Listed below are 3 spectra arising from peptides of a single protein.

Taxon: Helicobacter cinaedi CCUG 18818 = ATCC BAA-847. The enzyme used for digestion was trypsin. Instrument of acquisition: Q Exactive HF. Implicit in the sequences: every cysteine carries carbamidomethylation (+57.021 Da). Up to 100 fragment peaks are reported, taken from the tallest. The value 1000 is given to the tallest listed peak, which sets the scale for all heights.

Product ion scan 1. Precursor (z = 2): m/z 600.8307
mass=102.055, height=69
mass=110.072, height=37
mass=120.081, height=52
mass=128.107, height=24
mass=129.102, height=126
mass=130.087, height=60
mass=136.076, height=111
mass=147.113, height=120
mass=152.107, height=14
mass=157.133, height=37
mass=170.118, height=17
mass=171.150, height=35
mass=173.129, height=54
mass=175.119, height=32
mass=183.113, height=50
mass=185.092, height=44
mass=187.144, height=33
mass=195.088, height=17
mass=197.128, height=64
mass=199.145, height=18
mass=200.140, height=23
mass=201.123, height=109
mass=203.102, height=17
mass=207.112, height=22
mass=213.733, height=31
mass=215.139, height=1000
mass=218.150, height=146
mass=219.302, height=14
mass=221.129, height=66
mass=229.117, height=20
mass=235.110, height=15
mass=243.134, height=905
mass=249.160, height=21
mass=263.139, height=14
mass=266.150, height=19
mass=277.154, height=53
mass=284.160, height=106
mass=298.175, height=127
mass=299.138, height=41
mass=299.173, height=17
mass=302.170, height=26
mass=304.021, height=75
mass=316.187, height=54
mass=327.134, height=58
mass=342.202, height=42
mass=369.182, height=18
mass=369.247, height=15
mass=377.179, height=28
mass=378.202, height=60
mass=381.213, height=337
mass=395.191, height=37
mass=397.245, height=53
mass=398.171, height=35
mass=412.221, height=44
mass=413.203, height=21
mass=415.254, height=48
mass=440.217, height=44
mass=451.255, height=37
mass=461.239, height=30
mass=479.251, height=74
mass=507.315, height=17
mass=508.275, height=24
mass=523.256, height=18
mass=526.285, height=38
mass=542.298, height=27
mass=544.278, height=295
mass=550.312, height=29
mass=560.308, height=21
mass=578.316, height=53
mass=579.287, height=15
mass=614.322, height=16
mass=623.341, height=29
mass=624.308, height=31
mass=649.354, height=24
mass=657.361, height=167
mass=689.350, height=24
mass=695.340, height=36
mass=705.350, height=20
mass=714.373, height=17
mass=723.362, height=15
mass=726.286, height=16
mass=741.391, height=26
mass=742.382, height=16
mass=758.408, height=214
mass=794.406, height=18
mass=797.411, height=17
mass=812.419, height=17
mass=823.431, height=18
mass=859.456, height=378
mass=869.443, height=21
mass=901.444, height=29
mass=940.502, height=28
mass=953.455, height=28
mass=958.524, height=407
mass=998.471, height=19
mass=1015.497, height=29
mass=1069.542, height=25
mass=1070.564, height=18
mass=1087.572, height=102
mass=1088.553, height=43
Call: LEVTTLYYAK (prob. 99%)
Assignments: {"y1+": 147.113, "y2+": 218.150, "y3+": 381.213, "y4+": 544.278, "y5+": 657.361, "y6+": 758.408, "y7+": 859.456, "y8+": 958.524, "y9+": 1087.572, "b2+": 243.134, "b3+": 342.202, "y1-H2O+": 129.102, "y1-NH3+": 130.087, "y2-H2O+": 200.140, "y2-NH3+": 201.123, "b5-H2O+": 526.285, "a2+": 215.139, "internal TT-H2O": 185.092, "internal TT": 203.102, "internal YA-CO": 207.112, "internal EV": 229.117, "internal YA": 235.110, "internal LY-CO": 249.160, "internal LY": 277.154, "internal VTT-H2O": 284.160, "internal TTL-H2O": 298.175, "internal YY-CO": 299.138, "internal VTT": 302.170, "internal TTL": 316.187, "internal YY": 327.134, "internal TLY": 378.202, "internal YYA": 398.171, "internal VTTL": 415.254, "internal LYY": 440.217, "internal TTLY": 479.251, "imm(E)": 102.055, "imm(Y)": 136.076}

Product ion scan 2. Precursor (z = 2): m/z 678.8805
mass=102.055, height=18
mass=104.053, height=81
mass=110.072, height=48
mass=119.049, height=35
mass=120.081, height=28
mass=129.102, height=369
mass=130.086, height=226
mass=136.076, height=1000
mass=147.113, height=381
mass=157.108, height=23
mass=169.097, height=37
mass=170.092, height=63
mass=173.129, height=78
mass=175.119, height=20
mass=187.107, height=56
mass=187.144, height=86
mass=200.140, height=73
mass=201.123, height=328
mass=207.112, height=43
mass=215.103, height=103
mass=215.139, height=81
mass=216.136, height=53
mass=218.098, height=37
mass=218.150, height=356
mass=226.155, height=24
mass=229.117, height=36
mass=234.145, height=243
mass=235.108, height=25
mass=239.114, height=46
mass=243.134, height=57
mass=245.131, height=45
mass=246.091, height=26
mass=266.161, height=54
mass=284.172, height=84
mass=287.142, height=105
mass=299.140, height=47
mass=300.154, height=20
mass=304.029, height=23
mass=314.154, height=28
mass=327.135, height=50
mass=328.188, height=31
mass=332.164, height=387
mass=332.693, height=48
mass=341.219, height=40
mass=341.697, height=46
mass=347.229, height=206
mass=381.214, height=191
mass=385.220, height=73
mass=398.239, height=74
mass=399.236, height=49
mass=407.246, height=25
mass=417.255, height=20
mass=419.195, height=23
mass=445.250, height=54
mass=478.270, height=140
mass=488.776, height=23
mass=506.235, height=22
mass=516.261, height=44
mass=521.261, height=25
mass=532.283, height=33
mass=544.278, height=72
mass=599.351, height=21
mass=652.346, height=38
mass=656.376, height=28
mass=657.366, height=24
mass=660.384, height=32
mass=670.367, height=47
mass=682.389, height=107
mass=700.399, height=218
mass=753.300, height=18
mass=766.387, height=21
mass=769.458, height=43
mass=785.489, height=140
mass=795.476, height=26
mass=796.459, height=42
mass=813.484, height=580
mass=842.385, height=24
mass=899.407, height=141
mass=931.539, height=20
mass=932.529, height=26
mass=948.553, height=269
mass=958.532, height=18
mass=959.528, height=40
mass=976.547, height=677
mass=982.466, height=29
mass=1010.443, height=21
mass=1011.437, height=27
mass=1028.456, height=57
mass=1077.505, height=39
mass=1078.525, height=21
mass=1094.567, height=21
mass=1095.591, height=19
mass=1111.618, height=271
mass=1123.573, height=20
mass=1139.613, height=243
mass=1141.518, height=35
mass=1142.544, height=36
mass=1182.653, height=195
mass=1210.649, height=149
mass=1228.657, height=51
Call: RLEVTTLYYAK (prob. 99%)
Assignments: {"y1+": 147.113, "y2+": 218.150, "y3+": 381.214, "y4+": 544.278, "y5+": 657.366, "y8+": 958.532, "b3+": 399.236, "b5+": 599.351, "b6+": 700.399, "b7+": 813.484, "b7++": 407.246, "b8+": 976.547, "b8++": 488.776, "b9+": 1139.613, "b10+": 1210.649, "y1-H2O+": 129.102, "y1-NH3+": 130.086, "y2-H2O+": 200.140, "y2-NH3+": 201.123, "y10-H2O+": 1182.653, "b6-H2O+": 682.389, "b6-H2O++": 341.697, "b7-H2O+": 795.476, "b7-NH3+": 796.459, "b7-H2O++": 398.239, "b8-NH3+": 959.528, "a7+": 785.489, "a8+": 948.553, "a9+": 1111.618, "precursor-NH3++": 670.367, "internal TL-CO": 187.144, "internal YA-CO": 207.112, "internal TL": 215.139, "internal EV": 229.117, "internal YA": 235.108, "internal LE": 243.134, "internal YY-CO": 299.140, "internal YY": 327.135, "imm(E)": 102.055, "imm(Y)": 136.076}

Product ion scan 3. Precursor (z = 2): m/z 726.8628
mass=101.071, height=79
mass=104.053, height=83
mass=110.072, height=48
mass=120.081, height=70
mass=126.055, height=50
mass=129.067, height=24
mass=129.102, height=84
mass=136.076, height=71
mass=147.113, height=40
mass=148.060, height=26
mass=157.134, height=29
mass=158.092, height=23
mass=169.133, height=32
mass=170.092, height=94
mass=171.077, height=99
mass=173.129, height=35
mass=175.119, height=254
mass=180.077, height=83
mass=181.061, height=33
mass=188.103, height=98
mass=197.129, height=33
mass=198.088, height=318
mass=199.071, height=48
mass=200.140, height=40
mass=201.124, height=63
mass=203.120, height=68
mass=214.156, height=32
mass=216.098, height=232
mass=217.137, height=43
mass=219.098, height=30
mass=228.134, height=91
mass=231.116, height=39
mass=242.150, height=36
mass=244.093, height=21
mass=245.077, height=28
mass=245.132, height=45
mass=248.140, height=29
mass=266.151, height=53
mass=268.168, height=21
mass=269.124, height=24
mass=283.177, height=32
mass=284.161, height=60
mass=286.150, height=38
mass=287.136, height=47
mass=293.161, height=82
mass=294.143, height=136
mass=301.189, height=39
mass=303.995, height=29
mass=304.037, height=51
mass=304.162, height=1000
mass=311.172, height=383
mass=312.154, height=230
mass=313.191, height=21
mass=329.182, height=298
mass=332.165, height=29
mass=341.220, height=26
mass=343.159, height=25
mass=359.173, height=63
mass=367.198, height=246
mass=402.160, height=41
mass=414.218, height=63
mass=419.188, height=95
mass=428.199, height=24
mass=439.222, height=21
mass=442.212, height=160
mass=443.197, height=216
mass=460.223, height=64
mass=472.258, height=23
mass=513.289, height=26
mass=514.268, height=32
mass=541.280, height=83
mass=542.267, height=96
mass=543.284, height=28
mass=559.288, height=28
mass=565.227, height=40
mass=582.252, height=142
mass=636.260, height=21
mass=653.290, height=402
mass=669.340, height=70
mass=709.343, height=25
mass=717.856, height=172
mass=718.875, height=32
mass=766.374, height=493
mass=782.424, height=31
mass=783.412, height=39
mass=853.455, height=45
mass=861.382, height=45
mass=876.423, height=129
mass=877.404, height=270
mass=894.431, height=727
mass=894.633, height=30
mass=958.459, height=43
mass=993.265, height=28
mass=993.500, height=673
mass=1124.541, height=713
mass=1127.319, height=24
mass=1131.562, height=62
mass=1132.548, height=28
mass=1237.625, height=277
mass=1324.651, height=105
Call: QSIMVQLAYDER (prob. 99%)
Assignments: {"y1+": 175.119, "y2+": 304.162, "y3+": 419.188, "y4+": 582.252, "y5+": 653.290, "y6+": 766.374, "y7+": 894.431, "y8+": 993.500, "y9+": 1124.541, "y10+": 1237.625, "y11+": 1324.651, "b2+": 216.098, "b3+": 329.182, "b4+": 460.223, "b5+": 559.288, "y1-NH3+": 158.092, "y2-H2O+": 286.150, "y2-NH3+": 287.136, "y3-NH3+": 402.160, "y4-NH3+": 565.227, "y5-NH3+": 636.260, "y7-H2O+": 876.423, "y7-NH3+": 877.404, "b2-H2O+": 198.088, "b2-NH3+": 199.071, "b3-H2O+": 311.172, "b3-NH3+": 312.154, "b4-H2O+": 442.212, "b4-NH3+": 443.197, "b5-H2O+": 541.280, "b5-NH3+": 542.267, "b6-H2O+": 669.340, "b7-H2O+": 782.424, "b7-NH3+": 783.412, "b8-H2O+": 853.455, "a1+": 101.071, "a2+": 188.103, "a3+": 301.189, "precursor-H2O++": 717.856, "internal SI-CO": 173.129, "internal VQ-CO": 200.140, "internal SI": 201.124, "internal MV-CO": 203.120, "internal QL-CO": 214.156, "internal IM-CO": 217.137, "internal VQ": 228.134, "internal MV": 231.116, "internal QL": 242.150, "internal DE": 245.077, "internal IM": 245.132, "internal SIM": 332.165, "internal VQL": 341.220, "internal MVQ": 359.173, "internal IMVQ": 472.258, "imm(M)": 104.053, "imm(Y)": 136.076}

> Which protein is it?
Small ribosomal subunit protein uS8 (rpsH, A0AAI8MI02).

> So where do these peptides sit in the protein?
RLEVTTLYYAK (20-30), LEVTTLYYAK (21-30), QSIMVQLAYDER (57-68).

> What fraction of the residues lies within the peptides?
23 of 131 residues; coverage 18%.